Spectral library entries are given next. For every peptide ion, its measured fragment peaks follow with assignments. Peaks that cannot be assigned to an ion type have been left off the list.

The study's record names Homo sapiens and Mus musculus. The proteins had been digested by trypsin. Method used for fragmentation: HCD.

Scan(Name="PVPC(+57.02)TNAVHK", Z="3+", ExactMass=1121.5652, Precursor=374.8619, ions=[(110.072, 6581, "H immonium"), (129.102, 2092, "y1-H2O"), (130.086, 1371, "y1-NH3"), (133.043, 376, "C(cam) immonium"), (147.113, 1908, "y1"), (169.134, 9999, "a2"), (197.129, 3518, "b2"), (230.096, 1910, "internal PC(+57.02)-CO"), (237.135, 859, "internal VH"), (258.091, 2780, "internal PC(+57.02)"), (266.161, 2080, "y2-H2O"), (284.172, 3396, "y2"), (308.171, 703, "internal AVH"), (326.181, 420, "y6-H2O++"), (341.127, 479, "internal PC(+57.02)T-H2O"), (359.138, 601, "internal PC(+57.02)T"), (383.241, 917, "y3"), (447.164, 333, "internal C(+57.02)TNA"), (454.212, 455, "b4"), (454.277, 1498, "y4"), (454.724, 526, "y8-H2O++"), (455.217, 737, "y8-NH3++"), (463.729, 2076, "y8++"), (473.181, 362, "internal PC(+57.02)TN"), (544.219, 567, "internal PC(+57.02)TNA"), (551.296, 505, "y5-NH3"), (568.320, 751, "y5"), (651.357, 270, "y6-H2O"), (669.369, 1256, "y6"), (812.375, 431, "y7-NH3"), (829.397, 1534, "y7")])
Probability correct: 99%

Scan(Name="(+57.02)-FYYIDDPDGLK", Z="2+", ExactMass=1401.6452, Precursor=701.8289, ions=[(120.081, 3012, "F immonium"), (129.102, 1433, "y1-H2O"), (130.087, 609, "y1-NH3"), (136.076, 3459, "Y immonium"), (143.118, 1036, "internal GL-CO"), (147.113, 1246, "y1"), (171.113, 326, "internal GL"), (177.102, 9999, "a1"), (185.092, 293, "internal DP-CO"), (201.123, 654, "internal ID-CO"), (213.087, 446, "internal DP"), (229.118, 381, "internal ID"), (242.186, 275, "y2-H2O"), (260.196, 251, "y2"), (270.108, 551, "internal PDG"), (317.218, 1725, "y3"), (340.165, 7446, "a2"), (368.160, 1742, "b2"), (383.192, 514, "internal PDGL"), (511.290, 330, "y5-H2O"), (529.298, 4838, "y5"), (531.224, 395, "b3"), (644.324, 823, "y6"), (872.434, 1280, "y8"), (1035.499, 2727, "y9"), (1198.562, 599, "y10")])
Probability correct: 85%